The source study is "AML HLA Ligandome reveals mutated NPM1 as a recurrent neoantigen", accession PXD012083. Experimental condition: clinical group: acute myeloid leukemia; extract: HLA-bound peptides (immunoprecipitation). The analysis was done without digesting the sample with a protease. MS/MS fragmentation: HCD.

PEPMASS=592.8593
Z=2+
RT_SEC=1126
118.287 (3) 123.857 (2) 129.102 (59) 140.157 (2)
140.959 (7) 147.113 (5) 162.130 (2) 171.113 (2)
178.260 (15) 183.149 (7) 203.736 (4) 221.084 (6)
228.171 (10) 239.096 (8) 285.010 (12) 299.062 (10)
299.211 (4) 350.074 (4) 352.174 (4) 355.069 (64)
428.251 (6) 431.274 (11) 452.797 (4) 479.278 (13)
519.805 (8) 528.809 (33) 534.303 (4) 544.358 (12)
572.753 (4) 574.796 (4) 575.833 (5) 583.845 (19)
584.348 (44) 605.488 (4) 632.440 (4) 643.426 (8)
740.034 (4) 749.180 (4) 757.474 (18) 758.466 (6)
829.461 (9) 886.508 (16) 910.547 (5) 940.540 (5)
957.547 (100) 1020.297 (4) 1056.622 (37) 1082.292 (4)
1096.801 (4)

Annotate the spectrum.
y1-H2O at 129.102 | y1 at 147.113 | internal VA at 171.113 | b2 at 228.171 | b3 at 299.211 | b4 at 428.251 | y3 at 431.274 | y8++ at 479.278 | b9++ at 519.805 | y9++ at 528.809 | y4 at 544.358 | prec-NH3++ at 584.348 | y5 at 643.426 | y6 at 757.474 | y7 at 886.508 | b8 at 910.547 | y8 at 957.547 | y9 at 1056.622

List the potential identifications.
KVAENVIRQK - 99%

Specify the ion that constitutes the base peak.
The peak at m/z 957.547 is the ion y8, which here means the last 8 residues (AENVIRQK), charge 1+.

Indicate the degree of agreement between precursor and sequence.
The expected m/z is 592.8591, making the error +0.3 ppm.

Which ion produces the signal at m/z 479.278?
For m/z 479.278, the assignment is y8++: the last 8 residues (AENVIRQK), charge 2+.

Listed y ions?
y1, y3, y4, y5, y6, y7, y8 and y9.